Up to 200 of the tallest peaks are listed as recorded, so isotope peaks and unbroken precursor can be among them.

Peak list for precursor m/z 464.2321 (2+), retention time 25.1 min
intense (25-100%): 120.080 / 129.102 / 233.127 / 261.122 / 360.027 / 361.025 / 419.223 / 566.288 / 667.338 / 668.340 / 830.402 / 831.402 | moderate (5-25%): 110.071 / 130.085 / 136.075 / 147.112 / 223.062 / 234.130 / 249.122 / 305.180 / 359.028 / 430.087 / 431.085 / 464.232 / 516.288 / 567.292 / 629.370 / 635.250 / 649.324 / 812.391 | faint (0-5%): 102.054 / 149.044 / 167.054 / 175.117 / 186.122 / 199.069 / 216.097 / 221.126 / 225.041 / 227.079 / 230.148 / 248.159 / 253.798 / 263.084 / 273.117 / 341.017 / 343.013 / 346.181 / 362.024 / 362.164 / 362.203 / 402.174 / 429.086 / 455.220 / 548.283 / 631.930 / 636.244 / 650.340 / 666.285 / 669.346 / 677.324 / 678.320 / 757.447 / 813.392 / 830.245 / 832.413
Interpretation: PYTFGGGTK (almost certain)
Monoisotopic mass: 926.4498 Da
Error: -0.1 ppm
Cleavages seen: 8 of 8
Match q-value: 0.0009
Precursor neutral mass: 926.450 Da
Specificity: one end was not made by the enzyme
Assignments: immonium F 120.080, y1-H2O 129.102, y1-NH3 130.085, immonium Y 136.075, y1 147.112, internal GGT 216.097, internal TF-CO 221.126, y2-H2O 230.148, a2 233.127, a2 M+1 234.130, y2 248.159, internal TF 249.122, b2 261.122, internal GGGT 273.117, y3 305.180, y4 362.203, y5 419.223, prec-H2O++ 455.220, prec++ 464.232, y6-H2O 548.283, y6 566.288, y6 M+1 567.292, y7-H2O 649.324, y7 667.338, y7 M+1 668.340, y7 M+2 669.346, y8-H2O 812.391, y8-H2O M+1 813.392, y8 830.402, y8 M+1 831.402, y8 M+2 832.413

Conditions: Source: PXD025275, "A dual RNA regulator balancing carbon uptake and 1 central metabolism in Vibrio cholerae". The sample was obtained from Vibrio cholerae O1 biovar El Tor str. N16961. The sample: material: cell lysate immunoprecipitate; genotype: wild type with SPA-tagged vcdP over-expression plasmid; treatment: anti-FLAG pull-down; medium: LB; time: mid-log phase. Enzymatic digestion was performed using trypsin. Instrument: Q Exactive Plus (fragmentation by HCD).